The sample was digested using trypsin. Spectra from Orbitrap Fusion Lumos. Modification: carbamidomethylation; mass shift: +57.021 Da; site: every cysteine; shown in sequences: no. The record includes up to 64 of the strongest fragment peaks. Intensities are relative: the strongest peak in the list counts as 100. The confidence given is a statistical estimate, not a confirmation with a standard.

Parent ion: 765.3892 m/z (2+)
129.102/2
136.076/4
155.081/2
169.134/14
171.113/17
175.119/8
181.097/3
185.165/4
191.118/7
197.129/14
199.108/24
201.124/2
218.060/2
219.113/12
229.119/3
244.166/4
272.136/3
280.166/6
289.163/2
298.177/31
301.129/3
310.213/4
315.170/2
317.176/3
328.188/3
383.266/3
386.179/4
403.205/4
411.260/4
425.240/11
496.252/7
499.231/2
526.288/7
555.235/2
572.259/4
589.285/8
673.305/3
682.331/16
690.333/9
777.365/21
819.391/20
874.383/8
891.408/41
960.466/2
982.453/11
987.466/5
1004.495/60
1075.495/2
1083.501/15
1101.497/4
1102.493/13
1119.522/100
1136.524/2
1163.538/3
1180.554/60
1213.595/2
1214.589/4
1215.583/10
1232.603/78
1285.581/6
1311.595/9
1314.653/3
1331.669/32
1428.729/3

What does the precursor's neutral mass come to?
Evaluating 2 × (m/z − 1.00728) gives 1528.764 Da.

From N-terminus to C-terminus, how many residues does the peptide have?
A total of 13 residues.

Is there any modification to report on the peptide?
No, none.

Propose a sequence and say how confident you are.
TPVIDLNSTWNNR
Estimated confidence: 99%
Not ruled out: none

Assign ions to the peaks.
175.119: y1
289.163: y2
403.205: y3
589.285: y4
690.333: y5
777.365: y6
891.408: y7
1004.495: y8
1119.522: y9
1232.603: y10
1331.669: y11
1428.729: y12
199.108: b2
298.177: b3
411.260: b4
526.288: b5
272.136: y2-NH3
386.179: y3-NH3
572.259: y4-NH3
673.305: y5-NH3
874.383: y7-NH3
987.466: y8-NH3
1102.493: y9-NH3
1214.589: y10-H2O
1215.583: y10-NH3
1314.653: y11-NH3
181.097: b2-H2O
280.166: b3-H2O
171.113: a2
383.266: a4
169.134: internal PV-CO
197.129: internal PV
201.124: internal ID-CO
229.119: internal ID
301.129: internal WN
310.213: internal PVI
328.188: internal VID
425.240: internal PVID
Likely also present: FAMPTYHWGYTR (2+), giving b2 219.113, y4 496.252, y5 682.331, y6 819.391, y7 982.453, y8 1083.501, y9 1180.554, y10 1311.595